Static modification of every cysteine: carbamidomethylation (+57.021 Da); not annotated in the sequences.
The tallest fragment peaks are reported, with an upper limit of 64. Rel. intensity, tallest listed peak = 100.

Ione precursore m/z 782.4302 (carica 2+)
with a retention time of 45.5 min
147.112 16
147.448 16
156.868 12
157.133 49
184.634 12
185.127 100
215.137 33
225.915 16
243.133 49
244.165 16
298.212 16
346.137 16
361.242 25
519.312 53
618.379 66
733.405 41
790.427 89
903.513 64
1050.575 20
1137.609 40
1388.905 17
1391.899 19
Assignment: LALESFLGN[Deamidated]VGTTLK
ID confidence: 0.98
Elemental formula: C71H118N16O23 | Error: -6.2 ppm | Explained intensity: 84% | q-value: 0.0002 | From protein: Histone family protein DNA-binding protein (Fjoh_0139, A5FNN8) | Protein positions: 23-37 | Order taken from the database: L1-A2, G11-T12, T13-L14
Assignments:
- y1, 147.112
- y3, 361.242
- y5, 519.312
- y6, 618.379
- y7, 733.405
- y8, 790.427
- y9, 903.513
- y10, 1050.575
- y11, 1137.609
- b2, 185.127
- b3, 298.212
- a2, 157.133
- internal-TL, 215.137
- internal-LE, 243.133

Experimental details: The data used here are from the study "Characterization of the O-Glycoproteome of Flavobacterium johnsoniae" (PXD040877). The sample originates from Flavobacterium johnsoniae UW101. Experimental condition: strain: UW101; material: soluble fraction; extract: SDS-PAGE gel bands, trypsin digest. The protease used was trypsin. Mass spectrometer: Orbitrap Fusion Lumos.